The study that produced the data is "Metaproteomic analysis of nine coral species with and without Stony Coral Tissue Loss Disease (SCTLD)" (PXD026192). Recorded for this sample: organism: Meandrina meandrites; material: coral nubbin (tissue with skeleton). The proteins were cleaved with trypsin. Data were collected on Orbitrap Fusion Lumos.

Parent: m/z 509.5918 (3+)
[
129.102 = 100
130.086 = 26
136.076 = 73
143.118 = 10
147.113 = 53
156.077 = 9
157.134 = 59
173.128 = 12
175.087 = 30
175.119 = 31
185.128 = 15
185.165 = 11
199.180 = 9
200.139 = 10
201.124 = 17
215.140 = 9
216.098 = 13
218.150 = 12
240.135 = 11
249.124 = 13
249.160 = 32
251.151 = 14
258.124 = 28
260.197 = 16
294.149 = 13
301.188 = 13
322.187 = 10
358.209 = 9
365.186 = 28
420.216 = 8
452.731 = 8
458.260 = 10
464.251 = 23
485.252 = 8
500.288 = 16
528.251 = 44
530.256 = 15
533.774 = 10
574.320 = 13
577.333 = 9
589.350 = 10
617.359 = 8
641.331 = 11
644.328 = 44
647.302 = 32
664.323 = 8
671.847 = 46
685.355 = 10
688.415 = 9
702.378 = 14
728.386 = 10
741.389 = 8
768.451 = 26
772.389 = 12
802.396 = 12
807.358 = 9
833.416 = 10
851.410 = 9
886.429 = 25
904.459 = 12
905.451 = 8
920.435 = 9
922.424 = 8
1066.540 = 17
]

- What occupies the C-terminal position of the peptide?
  K (lysine).

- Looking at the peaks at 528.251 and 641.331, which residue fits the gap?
  With a residue mass of 113.084, leucine or isoleucine (L/I) matches the gap of 113.080.

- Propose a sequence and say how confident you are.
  {"KLTDADAGNLYAM[Oxidation]K": "99%"}

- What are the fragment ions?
  129.102 = y1-H2O+, 130.086 = y1-NH3+, 136.076 = imm(Y), 147.113 = y1+, 294.149 = y2+, 301.188 = y3-CH4SO+, 365.186 = y3+, 458.260 = b4+, 464.251 = y4-CH4SO+, 528.251 = y4+, 577.333 = y5-CH4SO+, 641.331 = y5+, 644.328 = b6+, 772.389 = b8+, 886.429 = b9+

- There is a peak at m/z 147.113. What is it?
  mz=147.113; ion=y1+; description=the last residue (K), charge 1+

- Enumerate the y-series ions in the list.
  y1, y2, y3, y4 and y5.

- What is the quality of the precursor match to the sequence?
  The calculated m/z is 509.5888, so the error is +5.8 ppm.

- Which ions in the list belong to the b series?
  b4, b6, b8 and b9.